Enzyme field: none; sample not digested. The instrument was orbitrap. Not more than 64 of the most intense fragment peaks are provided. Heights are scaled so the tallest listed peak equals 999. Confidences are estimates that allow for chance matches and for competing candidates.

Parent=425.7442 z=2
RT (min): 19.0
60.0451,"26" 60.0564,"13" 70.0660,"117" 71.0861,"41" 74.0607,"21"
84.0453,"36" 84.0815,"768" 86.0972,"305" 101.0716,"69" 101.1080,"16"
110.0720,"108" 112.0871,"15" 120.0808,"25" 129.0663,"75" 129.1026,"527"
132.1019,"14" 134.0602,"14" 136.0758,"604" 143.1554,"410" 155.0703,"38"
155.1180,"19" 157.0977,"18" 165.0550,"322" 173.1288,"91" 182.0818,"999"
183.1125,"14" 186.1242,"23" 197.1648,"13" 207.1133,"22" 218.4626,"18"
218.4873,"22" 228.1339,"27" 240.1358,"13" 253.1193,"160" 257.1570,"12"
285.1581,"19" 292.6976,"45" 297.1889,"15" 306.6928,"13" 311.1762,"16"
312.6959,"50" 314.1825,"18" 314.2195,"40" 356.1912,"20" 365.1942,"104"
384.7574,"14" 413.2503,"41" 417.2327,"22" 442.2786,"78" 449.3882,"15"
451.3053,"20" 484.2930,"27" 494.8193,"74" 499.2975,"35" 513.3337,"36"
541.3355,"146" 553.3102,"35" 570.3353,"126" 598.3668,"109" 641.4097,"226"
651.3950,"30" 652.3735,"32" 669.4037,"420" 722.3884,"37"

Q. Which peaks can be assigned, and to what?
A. y1+ = 182.0818 | y2+ = 253.1193 | y8+ = 722.3884 | b2+ = 186.1242 | b3+ = 314.2195 | b5+ = 442.2786 | b7+ = 598.3668 | b8+ = 669.4037 | b8-H2O+ = 651.3950 | b8-NH3+ = 652.3735 | a1+ = 101.1080 | a8+ = 641.4097 | precursor-NH3++ = 417.2327 | internal-GAV = 228.1339 | internal-GAVG = 285.1581 | internal-GKGA = 314.1825 | immonium K-NH3 = 84.0815 | immonium Y = 136.0758

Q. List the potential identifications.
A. KGKGAVGAY
Estimated confidence: 0.98

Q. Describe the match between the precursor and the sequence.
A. Taking 425.7427 as the calculated m/z, the error equals +3.5 ppm.

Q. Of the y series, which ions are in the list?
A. y1, y2 and y8.